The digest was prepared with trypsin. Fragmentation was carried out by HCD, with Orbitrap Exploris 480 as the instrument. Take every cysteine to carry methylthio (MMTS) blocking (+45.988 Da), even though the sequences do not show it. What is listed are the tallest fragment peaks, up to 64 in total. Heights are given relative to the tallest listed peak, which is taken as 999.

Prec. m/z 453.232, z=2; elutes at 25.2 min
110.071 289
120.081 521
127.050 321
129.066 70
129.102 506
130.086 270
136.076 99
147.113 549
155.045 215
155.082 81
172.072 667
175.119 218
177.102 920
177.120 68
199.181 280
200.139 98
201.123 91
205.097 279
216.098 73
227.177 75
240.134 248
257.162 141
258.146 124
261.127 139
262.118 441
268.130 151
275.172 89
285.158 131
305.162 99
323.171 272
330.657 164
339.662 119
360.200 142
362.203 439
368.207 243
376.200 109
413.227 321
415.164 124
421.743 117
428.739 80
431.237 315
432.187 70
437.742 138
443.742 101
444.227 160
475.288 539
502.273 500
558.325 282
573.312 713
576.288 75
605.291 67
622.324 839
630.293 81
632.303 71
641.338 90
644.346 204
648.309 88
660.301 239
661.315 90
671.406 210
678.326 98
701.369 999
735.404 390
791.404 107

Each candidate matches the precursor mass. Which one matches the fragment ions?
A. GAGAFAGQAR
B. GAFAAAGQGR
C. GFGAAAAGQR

Result: C, GFGAAAAGQR.

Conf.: 99%
Peak assignments:
immonium F	120.08
y1	175.12
a2	177.10
b2	205.10
b3	262.12
y3	360.20
y4-H2O	413.23
y4	431.24
precursor-H2O^2+	444.23
y5	502.27
y6	573.31
y7	644.35
y8	701.37
Probable second peptide in the scan: GNIM(ox)LSQK, 2+, precursor 453.74. Ions: y1 147.11, b2 172.07, y2 275.17, b3 285.16, y3 362.20, y4 475.29, y5 622.32, b6 632.30, y6 735.40